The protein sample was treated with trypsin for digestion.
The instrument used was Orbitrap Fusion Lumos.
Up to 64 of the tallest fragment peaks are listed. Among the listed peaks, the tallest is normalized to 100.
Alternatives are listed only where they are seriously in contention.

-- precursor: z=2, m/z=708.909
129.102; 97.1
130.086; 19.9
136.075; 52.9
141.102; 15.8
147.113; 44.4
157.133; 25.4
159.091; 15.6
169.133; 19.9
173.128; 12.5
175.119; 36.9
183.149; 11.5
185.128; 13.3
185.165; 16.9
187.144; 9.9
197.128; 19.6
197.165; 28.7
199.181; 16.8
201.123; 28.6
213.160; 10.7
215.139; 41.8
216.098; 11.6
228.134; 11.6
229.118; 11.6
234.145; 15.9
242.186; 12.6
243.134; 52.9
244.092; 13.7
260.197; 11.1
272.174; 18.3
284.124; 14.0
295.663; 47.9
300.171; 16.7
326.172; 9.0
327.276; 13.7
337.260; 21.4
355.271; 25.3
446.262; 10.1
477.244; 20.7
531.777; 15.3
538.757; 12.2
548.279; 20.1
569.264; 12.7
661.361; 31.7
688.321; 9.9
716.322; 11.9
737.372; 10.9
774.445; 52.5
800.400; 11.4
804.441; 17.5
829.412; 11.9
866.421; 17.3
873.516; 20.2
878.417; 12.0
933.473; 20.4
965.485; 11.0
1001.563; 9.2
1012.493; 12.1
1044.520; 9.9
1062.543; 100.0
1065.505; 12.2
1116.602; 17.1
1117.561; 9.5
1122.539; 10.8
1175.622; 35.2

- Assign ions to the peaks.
  129.102 is y1-H2O, 130.086 is y1-NH3, 147.113 is y1, 234.145 is y2, 242.186 is b2, 326.172 is int(PVE), 327.276 is a3, 337.260 is b3-H2O, 355.271 is b3, 531.777 is y9++, 716.322 is int(PVEENF), 737.372 is y6, 866.421 is y7, 965.485 is y8, 1044.520 is y9-H2O, 1062.543 is y9, 1175.622 is y10

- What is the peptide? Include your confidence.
  1. KLLPVEENFLSK	99%

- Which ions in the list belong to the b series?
  b2 and b3.

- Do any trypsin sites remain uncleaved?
  Count: 1. Location: after K1.

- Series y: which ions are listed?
  y1, y2, y6, y7, y8, y9 and y10.

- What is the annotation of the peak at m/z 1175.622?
  That peak, m/z 1175.622, is y10: the last 10 residues (LPVEENFLSK), charge 1+.